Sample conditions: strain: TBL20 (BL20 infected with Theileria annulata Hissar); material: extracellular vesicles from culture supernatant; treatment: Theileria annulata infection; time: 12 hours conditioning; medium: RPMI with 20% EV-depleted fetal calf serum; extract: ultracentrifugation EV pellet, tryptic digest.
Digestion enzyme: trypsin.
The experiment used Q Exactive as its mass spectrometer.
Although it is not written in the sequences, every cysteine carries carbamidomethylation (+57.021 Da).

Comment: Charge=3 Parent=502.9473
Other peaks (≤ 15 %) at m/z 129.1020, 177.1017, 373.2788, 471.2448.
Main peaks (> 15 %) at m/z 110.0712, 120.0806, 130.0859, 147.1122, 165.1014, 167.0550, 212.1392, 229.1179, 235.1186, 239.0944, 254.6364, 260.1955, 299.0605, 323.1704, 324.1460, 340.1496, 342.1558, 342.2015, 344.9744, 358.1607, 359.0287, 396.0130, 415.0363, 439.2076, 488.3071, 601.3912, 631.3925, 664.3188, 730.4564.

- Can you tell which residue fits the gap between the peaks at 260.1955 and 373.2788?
  Between the peaks lies a gap of 113.0833, matching leucine or isoleucine (L/I), for which the residue mass is 113.0841.

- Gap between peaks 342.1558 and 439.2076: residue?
  The distance between the peaks is 97.0518, which fits the residue mass of proline (P), 97.0528.

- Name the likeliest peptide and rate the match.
  #1 GFHPPQIEIDLLK (0.99)

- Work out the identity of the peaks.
  120.0806 = immonium F; 110.0712 = immonium H; 260.1955 = y2; 147.1122 = y1; 323.1704 = PPQ internal; 342.1558 = b3; 601.3912 = y5; 664.3188 = b6; 324.1460 = b3-H2O; 488.3071 = y4; 342.2015 = IDL internal; 340.1496 = EID-H2O internal; 130.0859 = y1-NH3; 358.1607 = EID internal; 439.2076 = b4; 177.1017 = a2; 373.2788 = y3; 471.2448 = IEID internal; 129.1020 = y1-H2O